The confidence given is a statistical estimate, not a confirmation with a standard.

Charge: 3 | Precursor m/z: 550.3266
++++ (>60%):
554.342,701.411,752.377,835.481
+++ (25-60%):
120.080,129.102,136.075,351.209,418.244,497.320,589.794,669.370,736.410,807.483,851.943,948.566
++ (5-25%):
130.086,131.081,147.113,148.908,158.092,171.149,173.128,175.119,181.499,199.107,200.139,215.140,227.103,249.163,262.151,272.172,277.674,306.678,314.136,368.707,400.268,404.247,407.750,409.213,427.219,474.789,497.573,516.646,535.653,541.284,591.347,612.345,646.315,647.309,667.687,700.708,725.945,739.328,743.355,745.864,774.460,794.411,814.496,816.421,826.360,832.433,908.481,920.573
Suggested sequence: TPLRPGGGVIFGPKPR, confident
Elemental formula: C76H125N23O18
Share of listed intensity explained: 51%
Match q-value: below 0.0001
Species: Pisum sativum
Precursor neutral mass: 1647.958 Da
Residues whose order the peaks leave open: L3-R4, P5-G8
Peak identities: 175.119 = y(1) | 272.172 = y(2) | 400.268 = y(3) | 497.320 = y(4) | 249.163 = y(4)^2 | 554.342 = y(5) | 277.674 = y(5)^2 | 701.411 = y(6) | 351.209 = y(6)^2 | 814.496 = y(7) | 407.750 = y(7)^2 | 591.347 = y(12)^2 | 725.945 = y(14)^2 | 774.460 = y(15)^2 | 516.646 = y(15)^3 | 199.107 = b(2) | 736.410 = b(8) | 368.707 = b(8)^2 | 835.481 = b(9) | 418.244 = b(9)^2 | 948.566 = b(10) | 474.789 = b(10)^2 | 158.092 = y(1)-NH3 | 807.483 = a(9) | 920.573 = a(10) | 120.080 = imm. F

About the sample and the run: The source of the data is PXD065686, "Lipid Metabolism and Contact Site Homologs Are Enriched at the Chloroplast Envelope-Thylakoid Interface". organism=Lathyrus oleraceus. Recorded for this sample: material: chloroplast membrane fraction; extract: sucrose gradient membrane fraction, in-gel tryptic digest. The peptides come from proteins digested with trypsin. Note that the instrument was Orbitrap Eclipse.